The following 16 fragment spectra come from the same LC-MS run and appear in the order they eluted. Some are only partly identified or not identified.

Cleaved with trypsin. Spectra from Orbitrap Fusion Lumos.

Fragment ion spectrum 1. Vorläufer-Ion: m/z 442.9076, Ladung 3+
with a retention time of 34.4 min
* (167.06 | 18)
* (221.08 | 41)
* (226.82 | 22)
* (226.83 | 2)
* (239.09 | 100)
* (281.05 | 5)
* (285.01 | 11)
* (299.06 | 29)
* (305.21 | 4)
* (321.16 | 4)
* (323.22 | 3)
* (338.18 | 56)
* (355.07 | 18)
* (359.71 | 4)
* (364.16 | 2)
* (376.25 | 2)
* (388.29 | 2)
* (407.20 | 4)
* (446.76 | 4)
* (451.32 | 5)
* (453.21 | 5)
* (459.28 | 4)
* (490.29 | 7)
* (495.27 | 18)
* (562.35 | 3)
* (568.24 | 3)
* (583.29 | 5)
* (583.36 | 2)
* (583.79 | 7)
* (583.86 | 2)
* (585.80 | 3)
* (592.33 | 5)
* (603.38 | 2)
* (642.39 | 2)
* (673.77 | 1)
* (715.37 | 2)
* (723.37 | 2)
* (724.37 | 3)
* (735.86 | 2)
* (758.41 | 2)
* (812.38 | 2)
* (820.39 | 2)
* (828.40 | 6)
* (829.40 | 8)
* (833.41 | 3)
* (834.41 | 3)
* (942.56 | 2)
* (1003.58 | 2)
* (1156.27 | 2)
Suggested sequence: (tmtpro)-ANLRDN(deam)YR
Certainty: almost certain
Molecular formula: C50[13C]7H92N16[15N]2O18
Order taken from the database: Y7-R8
Interpreted peaks:
305.21: intact tag
321.16: y2-17
338.18: y2
376.25: b1
453.21: y3
490.29: b2
495.27: b6(2+)
568.24: y4
603.38: b3
820.39: y6-17

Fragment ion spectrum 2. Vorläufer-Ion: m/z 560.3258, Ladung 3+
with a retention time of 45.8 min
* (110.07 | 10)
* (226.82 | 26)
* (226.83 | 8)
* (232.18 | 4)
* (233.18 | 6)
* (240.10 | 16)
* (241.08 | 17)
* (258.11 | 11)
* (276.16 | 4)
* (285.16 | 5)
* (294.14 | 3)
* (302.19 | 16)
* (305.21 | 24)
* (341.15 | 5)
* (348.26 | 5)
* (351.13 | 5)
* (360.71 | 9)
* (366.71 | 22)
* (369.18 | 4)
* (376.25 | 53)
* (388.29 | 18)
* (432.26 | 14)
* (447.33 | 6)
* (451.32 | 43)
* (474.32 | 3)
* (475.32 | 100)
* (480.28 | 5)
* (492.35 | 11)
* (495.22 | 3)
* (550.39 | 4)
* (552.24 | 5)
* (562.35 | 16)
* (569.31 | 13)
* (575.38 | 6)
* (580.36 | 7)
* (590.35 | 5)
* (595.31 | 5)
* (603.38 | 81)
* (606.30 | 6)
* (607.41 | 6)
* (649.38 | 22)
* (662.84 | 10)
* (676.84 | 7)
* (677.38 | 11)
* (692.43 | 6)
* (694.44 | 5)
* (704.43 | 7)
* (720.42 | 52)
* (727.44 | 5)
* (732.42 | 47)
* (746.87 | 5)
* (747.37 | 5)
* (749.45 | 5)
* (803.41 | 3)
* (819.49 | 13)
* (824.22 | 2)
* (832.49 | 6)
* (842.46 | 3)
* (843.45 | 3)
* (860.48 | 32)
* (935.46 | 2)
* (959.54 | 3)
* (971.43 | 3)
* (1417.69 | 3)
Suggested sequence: (tmtpro)-AVQEQVAS(-h2o)EK(tmtpro)
Certainty: highly likely
Other candidates: (tmtpro)-AVQEQVASE(-h2o)K(tmtpro) [less likely]
Same sequence; the site is what is uncertain.
Molecular formula: C61[13C]14H125N15[15N]4O23
Order taken from the database: none
Interpreted peaks (first sequence):
240.10: int. QE-18
258.11: int. QE
305.21: intact tag
348.26: a1
360.71: y4(2+)
369.18: int. VAS(-h2o)E
376.25: b1
447.33: a2
451.32: y1
475.32: b2
562.35: y2-18
575.38: a3
580.36: y2
603.38: b3
649.38: y3
704.43: a4
720.42: y4
732.42: b4
819.49: y5
832.49: a5
842.46: b5-18
843.45: b5-17
860.48: b5
959.54: b6

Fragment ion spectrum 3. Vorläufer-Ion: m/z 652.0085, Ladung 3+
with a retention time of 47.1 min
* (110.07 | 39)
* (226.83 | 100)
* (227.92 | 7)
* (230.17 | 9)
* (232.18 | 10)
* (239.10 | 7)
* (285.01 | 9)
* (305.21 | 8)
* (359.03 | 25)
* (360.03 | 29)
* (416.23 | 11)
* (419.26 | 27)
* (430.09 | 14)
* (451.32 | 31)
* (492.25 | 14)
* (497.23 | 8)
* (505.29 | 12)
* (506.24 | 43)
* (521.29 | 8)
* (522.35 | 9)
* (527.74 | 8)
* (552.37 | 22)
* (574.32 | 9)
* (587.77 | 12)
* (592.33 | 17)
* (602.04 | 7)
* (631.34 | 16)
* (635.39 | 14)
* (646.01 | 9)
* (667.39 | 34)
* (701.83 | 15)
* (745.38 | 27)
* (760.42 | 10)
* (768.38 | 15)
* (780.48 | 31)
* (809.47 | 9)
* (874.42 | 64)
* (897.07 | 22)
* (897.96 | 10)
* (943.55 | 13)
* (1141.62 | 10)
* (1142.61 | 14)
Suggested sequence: (tmtpro)-NPN(deam)NEHYLDTK(tmtpro)
Certainty: highly likely
Molecular formula: C73[13C]14H134N18[15N]4O28
Order taken from the database: P2-N3
Interpreted peaks:
110.07: imm H
305.21: intact tag
419.26: b1
451.32: y1
506.24: b6(2+)
552.37: y2
587.77: b7(2+)
631.34: b3
646.01: parent-18(3+)
667.39: y3
701.83: b9(2+)
745.38: b4
768.38: y10(2+)
780.48: y4
874.42: b5
943.55: y5

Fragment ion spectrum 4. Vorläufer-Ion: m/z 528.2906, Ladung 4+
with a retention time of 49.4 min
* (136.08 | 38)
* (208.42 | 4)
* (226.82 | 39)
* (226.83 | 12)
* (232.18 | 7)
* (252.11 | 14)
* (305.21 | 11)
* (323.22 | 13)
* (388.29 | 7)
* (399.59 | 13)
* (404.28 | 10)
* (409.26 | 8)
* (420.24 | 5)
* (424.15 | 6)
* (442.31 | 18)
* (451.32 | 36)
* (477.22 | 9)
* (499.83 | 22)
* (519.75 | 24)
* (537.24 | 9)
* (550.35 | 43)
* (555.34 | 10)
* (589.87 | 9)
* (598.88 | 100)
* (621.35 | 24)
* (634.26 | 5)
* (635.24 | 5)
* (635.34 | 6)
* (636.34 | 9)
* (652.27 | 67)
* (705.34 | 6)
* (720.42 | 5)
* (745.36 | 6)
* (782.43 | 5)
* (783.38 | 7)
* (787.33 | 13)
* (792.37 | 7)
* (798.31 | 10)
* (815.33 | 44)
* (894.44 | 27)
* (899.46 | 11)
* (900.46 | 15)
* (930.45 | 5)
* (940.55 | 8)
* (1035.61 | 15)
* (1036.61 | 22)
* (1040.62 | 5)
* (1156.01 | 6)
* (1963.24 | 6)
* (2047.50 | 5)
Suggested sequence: HNDGLDYVPTDK(tmtpro)K(tmtpro)
Certainty: almost certain
Molecular formula: C81[13C]14H150N20[15N]4O29
Order taken from the database: H1-N2, D3-G4
Interpreted peaks:
136.08: imm Y
252.11: b2
305.21: intact tag
399.59: y5(3+)
424.15: b4
442.31: y2(2+)
451.32: y1
499.83: y3(2+)
537.24: b5
550.35: y4(2+)
589.87: y5-18(2+)
598.88: y5(2+)
634.26: b6-18
635.24: b6-17
652.27: b6
787.33: a7
798.31: b7-17
815.33: b7

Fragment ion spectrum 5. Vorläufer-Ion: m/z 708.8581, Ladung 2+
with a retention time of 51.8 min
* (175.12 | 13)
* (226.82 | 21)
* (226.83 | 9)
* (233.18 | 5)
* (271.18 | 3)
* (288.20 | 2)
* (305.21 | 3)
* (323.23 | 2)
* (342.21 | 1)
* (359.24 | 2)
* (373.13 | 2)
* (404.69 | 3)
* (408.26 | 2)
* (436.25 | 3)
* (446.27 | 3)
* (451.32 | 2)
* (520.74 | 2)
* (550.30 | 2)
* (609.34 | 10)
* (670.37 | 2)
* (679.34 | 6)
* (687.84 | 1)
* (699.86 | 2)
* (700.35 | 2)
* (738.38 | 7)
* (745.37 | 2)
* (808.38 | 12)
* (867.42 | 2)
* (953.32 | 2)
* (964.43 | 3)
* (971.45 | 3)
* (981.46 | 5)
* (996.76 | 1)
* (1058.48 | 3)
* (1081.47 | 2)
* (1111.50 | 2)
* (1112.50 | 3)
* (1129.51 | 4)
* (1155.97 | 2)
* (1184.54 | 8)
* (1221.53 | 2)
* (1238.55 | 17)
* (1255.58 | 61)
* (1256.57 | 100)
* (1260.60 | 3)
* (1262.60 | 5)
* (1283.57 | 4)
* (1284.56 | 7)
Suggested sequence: (tmtpro)-MNEQ(deam)YSALR
Certainty: almost certain
Molecular formula: C54[13C]7H98N14[15N]2O20S
Order taken from the database: none
Interpreted peaks:
175.12: y1
271.18: y2-17
288.20: y2
305.21: intact tag
342.21: y3-17
359.24: y3
373.13: int. NEQ(deam)
408.26: a1
436.25: b1
446.27: y4
550.30: b2
609.34: y5
679.34: b3
699.86: parent-18(2+)
700.35: parent-17(2+)
738.38: y6
808.38: b4
867.42: y7
964.43: y8-17
971.45: b5
981.46: y8
1058.48: b6
1111.50: b7-18
1112.50: b7-18 iso1
1129.51: b7

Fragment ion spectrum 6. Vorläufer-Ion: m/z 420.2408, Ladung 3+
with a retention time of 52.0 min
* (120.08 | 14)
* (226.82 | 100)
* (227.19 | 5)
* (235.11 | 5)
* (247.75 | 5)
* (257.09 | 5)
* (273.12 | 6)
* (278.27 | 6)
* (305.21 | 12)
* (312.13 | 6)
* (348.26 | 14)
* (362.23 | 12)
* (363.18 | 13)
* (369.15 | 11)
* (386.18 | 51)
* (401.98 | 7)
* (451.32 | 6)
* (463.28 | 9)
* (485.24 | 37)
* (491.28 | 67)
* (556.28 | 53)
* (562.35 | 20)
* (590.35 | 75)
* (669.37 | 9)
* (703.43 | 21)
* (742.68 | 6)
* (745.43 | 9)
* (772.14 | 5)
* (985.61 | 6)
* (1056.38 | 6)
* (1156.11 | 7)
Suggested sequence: (tmtpro)-GEVLAVGN(-nh3)GR
Certainty: more likely than not
Interpreted peaks:
305.21: intact tag
312.13: y3-17
362.23: b1
369.15: y4-17
386.18: y4
463.28: a2
485.24: y5
491.28: b2
556.28: y6
562.35: a3
590.35: b3
669.37: y7
703.43: b4

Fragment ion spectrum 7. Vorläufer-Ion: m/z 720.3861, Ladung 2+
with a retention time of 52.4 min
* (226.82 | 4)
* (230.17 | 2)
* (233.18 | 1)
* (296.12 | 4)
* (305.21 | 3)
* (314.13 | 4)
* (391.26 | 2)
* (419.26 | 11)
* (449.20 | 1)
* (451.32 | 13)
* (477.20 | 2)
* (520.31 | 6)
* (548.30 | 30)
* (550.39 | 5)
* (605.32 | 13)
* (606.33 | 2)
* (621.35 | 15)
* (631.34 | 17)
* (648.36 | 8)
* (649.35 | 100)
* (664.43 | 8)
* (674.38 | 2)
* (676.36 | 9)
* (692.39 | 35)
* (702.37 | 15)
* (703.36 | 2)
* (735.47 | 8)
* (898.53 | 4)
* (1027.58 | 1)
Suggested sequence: LDPSEYANVK(tmtpro)
Certainty: highly likely
Molecular formula: C58[13C]7H103N13[15N]2O21
Order taken from the database: L1-D2, P3-S4
Interpreted peaks:
305.21: intact tag
451.32: y1
550.39: y2
606.33: y8(2+)
664.43: y3
735.47: y4
898.53: y5
1027.58: y6

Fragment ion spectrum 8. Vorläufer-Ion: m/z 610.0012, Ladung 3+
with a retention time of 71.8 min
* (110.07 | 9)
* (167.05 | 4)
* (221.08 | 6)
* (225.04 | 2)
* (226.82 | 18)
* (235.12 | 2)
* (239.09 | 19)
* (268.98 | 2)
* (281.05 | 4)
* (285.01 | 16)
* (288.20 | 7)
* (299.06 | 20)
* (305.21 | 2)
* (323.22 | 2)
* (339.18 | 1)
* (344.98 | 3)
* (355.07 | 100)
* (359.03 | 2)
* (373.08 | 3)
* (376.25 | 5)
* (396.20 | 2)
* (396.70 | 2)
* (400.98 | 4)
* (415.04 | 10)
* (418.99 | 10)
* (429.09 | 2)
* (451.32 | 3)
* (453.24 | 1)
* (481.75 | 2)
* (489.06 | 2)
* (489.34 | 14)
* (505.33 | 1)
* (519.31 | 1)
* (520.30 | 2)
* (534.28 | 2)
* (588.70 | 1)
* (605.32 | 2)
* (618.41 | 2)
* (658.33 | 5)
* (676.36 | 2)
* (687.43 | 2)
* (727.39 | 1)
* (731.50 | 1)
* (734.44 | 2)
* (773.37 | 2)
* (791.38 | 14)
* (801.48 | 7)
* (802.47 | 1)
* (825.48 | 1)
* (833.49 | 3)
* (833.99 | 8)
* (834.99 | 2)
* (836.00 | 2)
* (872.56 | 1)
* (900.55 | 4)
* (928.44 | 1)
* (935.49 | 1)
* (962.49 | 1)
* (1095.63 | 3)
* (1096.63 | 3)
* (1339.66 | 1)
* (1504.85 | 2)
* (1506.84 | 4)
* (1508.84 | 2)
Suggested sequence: (tmtpro)-AIPTNVHPM(ox)GW(ox)LR
Certainty: about even
Other candidates: (tmtpro)-AIPTNVHP(ox)M(ox)GWLR [less likely]
Same sequence; the site is what is uncertain.
Interpreted peaks (first sequence):
110.07: imm H
288.20: y2
305.21: intact tag
376.25: b1
396.20: y6(2+)
489.34: b2
519.31: b7(2+)
687.43: b4
727.39: y6-64
791.38: y6
801.48: b5
900.55: b6
928.44: y7
1339.66: y11

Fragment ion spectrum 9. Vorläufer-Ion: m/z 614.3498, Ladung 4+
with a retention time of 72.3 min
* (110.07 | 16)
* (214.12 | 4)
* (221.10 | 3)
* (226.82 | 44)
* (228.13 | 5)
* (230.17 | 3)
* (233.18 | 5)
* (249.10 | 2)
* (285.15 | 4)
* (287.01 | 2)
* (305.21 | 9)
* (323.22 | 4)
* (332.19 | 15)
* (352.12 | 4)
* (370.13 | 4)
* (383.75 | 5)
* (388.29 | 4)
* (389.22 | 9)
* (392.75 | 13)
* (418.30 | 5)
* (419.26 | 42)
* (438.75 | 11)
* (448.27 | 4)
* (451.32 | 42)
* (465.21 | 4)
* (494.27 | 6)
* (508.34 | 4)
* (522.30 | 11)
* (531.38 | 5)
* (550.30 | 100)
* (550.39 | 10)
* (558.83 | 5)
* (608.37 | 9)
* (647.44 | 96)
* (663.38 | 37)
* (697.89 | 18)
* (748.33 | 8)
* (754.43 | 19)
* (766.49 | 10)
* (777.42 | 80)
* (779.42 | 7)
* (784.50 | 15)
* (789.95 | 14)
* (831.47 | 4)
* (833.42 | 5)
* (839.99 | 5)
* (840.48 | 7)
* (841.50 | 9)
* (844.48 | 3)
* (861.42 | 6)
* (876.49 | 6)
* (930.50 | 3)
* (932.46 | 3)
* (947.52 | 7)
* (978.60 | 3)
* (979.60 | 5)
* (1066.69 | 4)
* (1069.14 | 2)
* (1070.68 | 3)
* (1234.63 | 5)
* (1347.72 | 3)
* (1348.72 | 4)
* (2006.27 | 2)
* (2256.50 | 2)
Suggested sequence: (tmtpro)-NMINVALNNGTLQ(-nh3)HPVK(tmtpro)
Certainty: about even
Other candidates: (tmtpro)-NMINVALN(-nh3)NGTLQHPVK(tmtpro) [less likely]; (tmtpro)-NMINVALNN(-nh3)GTLQHPVK(tmtpro) [less likely]
Same sequence; the site is what is uncertain.
Interpreted peaks (first sequence):
110.07: imm H
214.12: int. NV
221.10: int. Q(-nh3)H-28
228.13: int. IN
249.10: int. Q(-nh3)H
285.15: int. NVA
305.21: intact tag
392.75: y4(2+)
419.26: b1
448.27: y5(2+)
451.32: y1
522.30: a2
550.30: b2
550.39: y2
647.44: y3
663.38: b3
697.89: y10(2+)
754.43: y11(2+)
766.49: y4-18
777.42: b4
784.50: y4
789.95: y12(2+)
876.49: b5
930.50: b6-17
947.52: b6

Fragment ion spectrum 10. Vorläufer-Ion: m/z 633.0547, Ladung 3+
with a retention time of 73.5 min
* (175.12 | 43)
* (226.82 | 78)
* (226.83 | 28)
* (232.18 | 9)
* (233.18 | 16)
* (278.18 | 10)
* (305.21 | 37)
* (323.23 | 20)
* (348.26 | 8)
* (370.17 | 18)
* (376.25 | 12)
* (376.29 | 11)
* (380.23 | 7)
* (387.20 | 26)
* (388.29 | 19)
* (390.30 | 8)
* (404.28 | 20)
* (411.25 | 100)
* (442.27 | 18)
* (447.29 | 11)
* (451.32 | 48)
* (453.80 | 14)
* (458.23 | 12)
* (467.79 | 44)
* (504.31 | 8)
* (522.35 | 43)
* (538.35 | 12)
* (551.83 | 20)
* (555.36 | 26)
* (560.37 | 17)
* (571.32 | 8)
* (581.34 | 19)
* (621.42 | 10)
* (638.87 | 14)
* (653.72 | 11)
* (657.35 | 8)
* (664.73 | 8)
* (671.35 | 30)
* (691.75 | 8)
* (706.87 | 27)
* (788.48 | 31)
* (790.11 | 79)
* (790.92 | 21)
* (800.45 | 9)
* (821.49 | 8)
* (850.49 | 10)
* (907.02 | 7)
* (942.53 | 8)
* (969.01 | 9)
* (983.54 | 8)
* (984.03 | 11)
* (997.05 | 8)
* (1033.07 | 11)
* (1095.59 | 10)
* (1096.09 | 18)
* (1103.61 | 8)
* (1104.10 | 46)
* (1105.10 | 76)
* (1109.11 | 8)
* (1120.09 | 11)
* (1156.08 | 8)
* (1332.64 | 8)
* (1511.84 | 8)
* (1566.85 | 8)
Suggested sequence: (tmtpro)-HIIH(ox)LINDVAK(tmtpro)
Certainty: more likely than not
Interpreted peaks:
278.18: b2(2+)
305.21: intact tag
411.25: b4(2+)
442.27: b1
451.32: y1
467.79: b5(2+)
522.35: y2
555.36: b2
621.42: y3
638.87: b8(2+)
821.49: b4
850.49: y5

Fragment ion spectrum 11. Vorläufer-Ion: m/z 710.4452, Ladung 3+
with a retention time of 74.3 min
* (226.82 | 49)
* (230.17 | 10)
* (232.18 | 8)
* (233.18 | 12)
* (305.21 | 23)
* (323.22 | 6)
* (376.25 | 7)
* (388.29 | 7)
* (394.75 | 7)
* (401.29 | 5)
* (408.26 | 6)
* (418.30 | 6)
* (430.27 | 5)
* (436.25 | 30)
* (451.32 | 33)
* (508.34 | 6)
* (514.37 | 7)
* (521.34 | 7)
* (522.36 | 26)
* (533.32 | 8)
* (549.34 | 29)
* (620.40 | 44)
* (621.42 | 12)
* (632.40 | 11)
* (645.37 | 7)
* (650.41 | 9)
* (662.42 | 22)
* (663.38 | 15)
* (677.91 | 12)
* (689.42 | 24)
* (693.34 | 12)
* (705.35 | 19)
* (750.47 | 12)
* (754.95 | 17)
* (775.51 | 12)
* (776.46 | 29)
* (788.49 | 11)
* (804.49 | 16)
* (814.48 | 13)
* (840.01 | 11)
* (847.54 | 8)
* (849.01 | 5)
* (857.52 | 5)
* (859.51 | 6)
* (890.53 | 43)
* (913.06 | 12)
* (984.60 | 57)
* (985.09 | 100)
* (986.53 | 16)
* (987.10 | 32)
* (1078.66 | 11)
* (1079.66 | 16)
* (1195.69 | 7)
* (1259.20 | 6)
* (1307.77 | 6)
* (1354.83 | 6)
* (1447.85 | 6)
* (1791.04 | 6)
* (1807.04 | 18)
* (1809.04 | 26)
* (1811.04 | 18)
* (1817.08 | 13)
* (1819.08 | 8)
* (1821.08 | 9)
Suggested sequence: (tmtpro)-MLILN(deam)GK(tmtpro)EVAK(tmtpro)
Certainty: almost certain
Molecular formula: C78[13C]21H172N16[15N]6O25S
Protein's organism: Bdellovibrio bacteriovorus
Order taken from the database: G6-K7
Interpreted peaks:
305.21: intact tag
408.26: a1
436.25: b1
451.32: y1
521.34: a2
522.36: y2
549.34: b2
620.40: y6(2+)
621.42: y3
662.42: b3
677.91: y7(2+)
750.47: y4
754.95: b8(2+)
775.51: b4
804.49: b9(2+)
840.01: b10(2+)
847.54: y10(2+)
890.53: b5
1354.83: y7

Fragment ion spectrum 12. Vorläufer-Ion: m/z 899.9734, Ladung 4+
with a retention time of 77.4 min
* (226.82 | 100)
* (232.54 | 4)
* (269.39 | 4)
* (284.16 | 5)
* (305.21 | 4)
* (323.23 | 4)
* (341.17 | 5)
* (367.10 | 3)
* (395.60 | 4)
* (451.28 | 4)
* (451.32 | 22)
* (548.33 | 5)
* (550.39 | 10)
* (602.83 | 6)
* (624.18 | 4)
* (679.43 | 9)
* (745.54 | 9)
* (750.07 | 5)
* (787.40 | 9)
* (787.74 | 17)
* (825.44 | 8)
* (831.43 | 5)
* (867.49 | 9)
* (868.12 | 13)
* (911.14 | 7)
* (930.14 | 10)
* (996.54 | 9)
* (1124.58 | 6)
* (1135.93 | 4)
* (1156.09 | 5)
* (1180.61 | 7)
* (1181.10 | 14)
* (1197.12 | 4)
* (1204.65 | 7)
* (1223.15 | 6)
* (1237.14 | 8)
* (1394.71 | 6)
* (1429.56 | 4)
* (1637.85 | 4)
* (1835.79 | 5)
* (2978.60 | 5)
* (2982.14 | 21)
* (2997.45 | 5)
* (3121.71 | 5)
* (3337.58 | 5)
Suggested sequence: (tmtpro)-RAVIESEN(deam)SAERDQLLENLQEGMEVK(tmtpro)
Certainty: highly likely
Molecular formula: C139[13C]14H256N38[15N]4O54S
Order taken from the database: R1-N8, S9-N18, G22-M23
Interpreted peaks:
305.21: intact tag
451.32: y1
550.39: y2
602.83: b8(2+)
679.43: y3
787.40: b18(3+)
787.74: b18(3+) iso1
867.49: y5
996.54: y6
1124.58: y7
1180.61: b18(2+)
1197.12: y18(2+)
1204.65: b8
1237.14: b19(2+)

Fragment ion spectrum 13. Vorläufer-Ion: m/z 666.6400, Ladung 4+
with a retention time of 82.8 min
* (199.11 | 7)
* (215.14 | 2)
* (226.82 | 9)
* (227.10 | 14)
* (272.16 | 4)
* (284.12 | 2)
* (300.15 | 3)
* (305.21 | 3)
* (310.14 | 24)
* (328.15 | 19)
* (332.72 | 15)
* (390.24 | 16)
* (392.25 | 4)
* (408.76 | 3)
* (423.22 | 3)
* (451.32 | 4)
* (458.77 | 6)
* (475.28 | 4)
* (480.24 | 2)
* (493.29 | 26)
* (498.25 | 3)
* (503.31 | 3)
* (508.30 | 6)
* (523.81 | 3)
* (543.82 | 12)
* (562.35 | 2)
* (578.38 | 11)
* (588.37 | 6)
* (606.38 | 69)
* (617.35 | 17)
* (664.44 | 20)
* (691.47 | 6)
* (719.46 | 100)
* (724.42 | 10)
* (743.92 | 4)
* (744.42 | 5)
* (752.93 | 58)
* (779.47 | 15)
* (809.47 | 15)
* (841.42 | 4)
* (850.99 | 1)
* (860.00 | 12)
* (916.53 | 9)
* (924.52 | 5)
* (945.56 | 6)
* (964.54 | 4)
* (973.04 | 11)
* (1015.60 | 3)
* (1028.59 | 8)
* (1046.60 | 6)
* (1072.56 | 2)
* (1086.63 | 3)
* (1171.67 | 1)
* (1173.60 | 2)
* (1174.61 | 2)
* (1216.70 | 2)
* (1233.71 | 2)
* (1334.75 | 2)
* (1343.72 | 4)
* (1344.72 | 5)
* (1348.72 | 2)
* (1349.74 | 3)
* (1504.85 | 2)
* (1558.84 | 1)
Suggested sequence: (tmtpro)-STILPETIGLTFAVHN(deam)GRK(tmtpro)
Certainty: almost certain
Molecular formula: C108[13C]14H201N27[15N]4O34
Protein's organism: Bdellovibrio bacteriovorus
Order taken from the database: G17-R18
Interpreted peaks:
199.11: int. PE-28
215.14: int. TI
227.10: int. PE
272.16: int. TIG
305.21: intact tag
310.14: int. PET-18
328.15: int. PET
332.72: y3(2+)
390.24: y4(2+)
392.25: b1
451.32: y1
458.77: y5(2+)
475.28: b2-18
493.29: b2
498.25: int. PETIG
508.30: y6(2+)
543.82: y7(2+)
578.38: a3
588.37: b3-18
606.38: b3
617.35: y8(2+)
664.44: y3
691.47: a4
719.46: b4
724.42: y10(2+)
743.92: y11-18(2+)
744.42: y11-17(2+)
752.93: y11(2+)
779.47: y4
809.47: y12(2+)
850.99: y13-18(2+)
860.00: y13(2+)
916.53: y5
924.52: y14(2+)
945.56: b6
964.54: y15-17(2+)
973.04: y15(2+)
1015.60: y6
1028.59: b7-18
1046.60: b7
1086.63: y7
1233.71: y8
1334.75: y9
1504.85: y11

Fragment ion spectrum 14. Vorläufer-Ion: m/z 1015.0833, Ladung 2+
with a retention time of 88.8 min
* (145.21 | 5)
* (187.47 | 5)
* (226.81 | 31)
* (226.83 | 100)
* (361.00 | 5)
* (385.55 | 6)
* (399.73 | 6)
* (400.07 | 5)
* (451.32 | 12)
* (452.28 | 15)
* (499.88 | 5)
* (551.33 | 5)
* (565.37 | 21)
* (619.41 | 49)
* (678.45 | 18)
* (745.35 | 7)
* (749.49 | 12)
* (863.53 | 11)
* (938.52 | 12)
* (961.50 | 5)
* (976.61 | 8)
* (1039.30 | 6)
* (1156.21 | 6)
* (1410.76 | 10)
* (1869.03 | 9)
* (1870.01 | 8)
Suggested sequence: (tmtpro)-FLLANLN(deam)GFDPAK(tmtpro)
Certainty: highly likely
Molecular formula: C83[13C]14H151N17[15N]4O25
Order taken from the database: G8-D10, P11-A12
Interpreted peaks:
451.32: y1
452.28: b1
565.37: b2
619.41: y3
678.45: b3
749.49: b4
863.53: b5
938.52: y6
976.61: b6
1410.76: b10

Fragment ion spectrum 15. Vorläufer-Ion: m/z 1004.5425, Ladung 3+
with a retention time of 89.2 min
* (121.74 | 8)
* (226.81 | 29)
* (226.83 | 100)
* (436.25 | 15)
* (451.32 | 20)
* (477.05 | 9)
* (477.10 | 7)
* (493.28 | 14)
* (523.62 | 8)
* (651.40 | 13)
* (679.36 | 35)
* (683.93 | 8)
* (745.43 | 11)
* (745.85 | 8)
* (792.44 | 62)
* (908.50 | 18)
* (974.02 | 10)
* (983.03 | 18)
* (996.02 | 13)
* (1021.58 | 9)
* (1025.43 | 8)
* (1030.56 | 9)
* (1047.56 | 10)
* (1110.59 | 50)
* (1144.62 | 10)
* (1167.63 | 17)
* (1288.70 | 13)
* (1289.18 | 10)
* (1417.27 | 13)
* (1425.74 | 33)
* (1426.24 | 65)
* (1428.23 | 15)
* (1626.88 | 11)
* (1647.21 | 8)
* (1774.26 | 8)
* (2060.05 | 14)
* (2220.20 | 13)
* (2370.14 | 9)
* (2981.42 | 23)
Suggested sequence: unassigned

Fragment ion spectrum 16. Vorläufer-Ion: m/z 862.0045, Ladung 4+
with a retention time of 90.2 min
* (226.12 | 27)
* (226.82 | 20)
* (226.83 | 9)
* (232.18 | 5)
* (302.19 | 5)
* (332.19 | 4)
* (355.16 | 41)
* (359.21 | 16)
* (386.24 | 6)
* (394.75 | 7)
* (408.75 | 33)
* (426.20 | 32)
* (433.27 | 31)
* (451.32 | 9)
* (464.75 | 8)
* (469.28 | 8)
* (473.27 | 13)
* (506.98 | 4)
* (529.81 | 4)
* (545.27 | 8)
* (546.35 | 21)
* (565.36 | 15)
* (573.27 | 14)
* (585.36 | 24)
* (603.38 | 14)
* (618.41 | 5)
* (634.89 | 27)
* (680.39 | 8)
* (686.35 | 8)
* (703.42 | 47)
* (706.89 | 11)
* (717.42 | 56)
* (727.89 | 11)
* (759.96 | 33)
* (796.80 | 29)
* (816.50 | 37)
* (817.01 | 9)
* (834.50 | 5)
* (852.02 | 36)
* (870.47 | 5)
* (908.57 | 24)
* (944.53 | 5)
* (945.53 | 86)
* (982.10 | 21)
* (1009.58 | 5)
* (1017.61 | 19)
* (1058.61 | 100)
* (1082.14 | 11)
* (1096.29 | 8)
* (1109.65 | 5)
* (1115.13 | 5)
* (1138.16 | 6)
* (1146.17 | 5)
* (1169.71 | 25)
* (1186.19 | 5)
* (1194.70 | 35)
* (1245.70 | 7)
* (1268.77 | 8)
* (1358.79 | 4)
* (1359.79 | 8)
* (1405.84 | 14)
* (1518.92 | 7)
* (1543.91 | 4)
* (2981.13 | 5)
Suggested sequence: (tmtpro)-AGPAILNTLLTAINERQFRNGAHVEK(tmtpro) at M+3
Certainty: less likely
Other candidates: (tmtpro)-AGPAILNTLLTAINERQFRN(deam)GAHVEK(tmtpro) at M+2 [less likely]
Deamidation and a 13C precursor both add about 1 Da.
Interpreted peaks (first sequence):
408.75: y4(2+)
433.27: b2
451.32: y1
816.50: y4
944.53: y6
945.53: y6 iso1
1268.77: b10